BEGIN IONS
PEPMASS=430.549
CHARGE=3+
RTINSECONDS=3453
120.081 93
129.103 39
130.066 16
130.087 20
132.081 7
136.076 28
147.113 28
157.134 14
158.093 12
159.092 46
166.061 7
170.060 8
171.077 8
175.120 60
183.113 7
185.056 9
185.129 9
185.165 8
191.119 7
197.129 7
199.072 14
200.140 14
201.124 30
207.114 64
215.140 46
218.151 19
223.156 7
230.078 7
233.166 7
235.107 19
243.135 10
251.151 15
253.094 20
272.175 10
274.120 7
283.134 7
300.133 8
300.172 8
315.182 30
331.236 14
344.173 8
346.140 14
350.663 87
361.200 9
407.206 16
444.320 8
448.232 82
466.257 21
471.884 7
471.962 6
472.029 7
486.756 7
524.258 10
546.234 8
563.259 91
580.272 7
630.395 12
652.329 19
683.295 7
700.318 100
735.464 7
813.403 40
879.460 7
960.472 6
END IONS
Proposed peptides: {"LESFLHDSWR": 0.99}
Mods: none
Calculated monoisotopic mass: 1288.6200 Da
Explained intensity: 63%
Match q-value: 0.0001
From protein: Ribosomal protein uL30-like (RPL7L1, Q6DKI1)
Position in protein: 61-70
Organism: Homo sapiens
Neutral mass: 1288.625 Da
Interpreted peaks:
175.120  y1
361.200  y2
448.232  y3
563.259  y4
700.318  y5
350.663  y5++
813.403  y6
407.206  y6++
960.472  y7
524.258  y8++
243.135  b2
158.093  y1-NH3
344.173  y2-NH3
546.234  y4-NH3
683.295  y5-NH3
215.140  a2
207.114  SF-CO internal
223.156  LH-CO internal
235.107  SF internal
251.151  LH internal
253.094  HD internal
274.120  SW internal
120.081  imm(F)
159.092  imm(W)

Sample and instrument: The material is from Homo sapiens. The sample: strain: HEK293T; material: cells; genotype: SFB tag knock-in at endogenous RIF1 N-terminus; treatment: bait: SFB-RIF1; extract: chromatin fraction, tandem affinity purification. Enzyme: trypsin. The instrument was Q Exactive HF, and the fragmentation method was HCD.